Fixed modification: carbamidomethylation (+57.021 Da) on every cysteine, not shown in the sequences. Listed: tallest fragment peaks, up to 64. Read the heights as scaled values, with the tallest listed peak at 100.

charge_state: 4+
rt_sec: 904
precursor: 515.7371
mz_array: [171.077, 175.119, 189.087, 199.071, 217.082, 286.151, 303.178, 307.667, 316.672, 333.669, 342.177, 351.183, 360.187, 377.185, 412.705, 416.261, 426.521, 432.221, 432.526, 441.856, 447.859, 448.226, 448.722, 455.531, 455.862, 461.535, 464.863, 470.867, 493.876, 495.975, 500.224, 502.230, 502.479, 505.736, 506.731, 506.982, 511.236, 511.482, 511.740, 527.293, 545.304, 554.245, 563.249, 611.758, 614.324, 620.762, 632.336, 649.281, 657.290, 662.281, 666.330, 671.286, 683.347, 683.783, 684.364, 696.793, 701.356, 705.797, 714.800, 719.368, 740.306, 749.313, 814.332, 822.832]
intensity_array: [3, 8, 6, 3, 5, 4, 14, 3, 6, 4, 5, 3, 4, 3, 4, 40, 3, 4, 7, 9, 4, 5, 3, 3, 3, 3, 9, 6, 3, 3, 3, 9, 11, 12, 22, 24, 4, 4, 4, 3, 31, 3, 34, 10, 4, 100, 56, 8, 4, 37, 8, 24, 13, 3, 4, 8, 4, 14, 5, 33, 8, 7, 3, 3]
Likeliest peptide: TSSRPHSAADDDTSSELQR
Estimated confidence: 99%
PTMs: none
Chemical formula: C80H130N28O36
Monoisotopic mass: 2058.9203 Da
Mass error: -0.5 ppm
Matched intensity: 74%
Bonds covered: 15 of 18
Precursor neutral mass: 2058.919 Da
Residues whose order the peaks leave open: T1-S2, S3-R4, P5-H6
Labelled peaks: 620.762 [b12^2]; 632.336 [y5]; 416.261 [y3]; 662.281 [b13-H2O^2]; 563.249 [b11^2]; 719.368 [y6]; 545.304 [y4]; 671.286 [b13^2]; 303.178 [y2]; 705.797 [b14-H2O^2]; 505.736 [b10^2]; 611.758 [b12-H2O^2]; 175.119 [y1]; 666.330 [b6]; 749.313 [b15-H2O^2]; 189.087 [b2]; 316.672 [y5^2]; 217.082 [int DT]; 714.800 [b14^2]; 448.226 [b9^2]; 511.482 [parent-NH3^4]; 360.187 [y6^2]; 412.705 [b8^2]; 614.324 [y5-H2O]; 447.859 [b13^3]; 701.356 [y6-H2O]; 432.221 [b4]; 286.151 [y2-NH3]; 333.669 [b6^2]; 511.236 [parent-H2O^4]; 351.183 [y6-H2O^2]; 171.077 [b2-H2O]; 307.667 [y5-H2O^2]; 377.185 [b7^2]; 814.332 [b16-NH3^2]; 199.071 [int DT-H2O]; 527.293 [y4-H2O]; 822.832 [b16^2]; 554.245 [b11-H2O^2]

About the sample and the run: Sample conditions: run type: standard. The data were collected using HCD fragmentation. The peptides are synthetic standards.